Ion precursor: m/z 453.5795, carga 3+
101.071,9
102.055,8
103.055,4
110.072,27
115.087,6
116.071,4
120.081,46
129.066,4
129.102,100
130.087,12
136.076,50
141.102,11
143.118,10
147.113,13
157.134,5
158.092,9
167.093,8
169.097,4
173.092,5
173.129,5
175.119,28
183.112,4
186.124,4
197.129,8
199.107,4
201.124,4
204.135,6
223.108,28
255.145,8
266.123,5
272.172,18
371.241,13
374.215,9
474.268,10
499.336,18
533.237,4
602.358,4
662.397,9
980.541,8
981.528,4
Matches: {"KSYGNFYKVPR": "99%"}
Mods: none
Matched intensity: 42%
Cleavages seen: 6 of 10
From protein: 3'-5' exoribonuclease 1 (ERI1, Q8IV48)
Organism: Homo sapiens
Residues the ladder does not order: K1-Y3, G4-F6
Fragment annotation: Y immonium = 136.076, F immonium = 120.081, y(1) = 175.119, y(2) = 272.172, y(4) = 499.336, y(3) = 371.241, y(5) = 662.397, y(1)-NH3 = 158.092, y(8) = 980.541, y(2)-NH3 = 255.145, int VP = 197.129, b(5)-NH3 = 533.237, b(2)-NH3 = 199.107, y(3)^2+ = 186.124

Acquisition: Biological source: Homo sapiens. Sample details: strain: HUVEC (primary human umbilical vein endothelial cells); material: endothelial cells; extract: cytoplasmic protein fraction; treatment: untreated control; method: Q Exactive, data-dependent acquisition, label-free. The peptides come from proteins digested with trypsin. Fragmentation = HCD.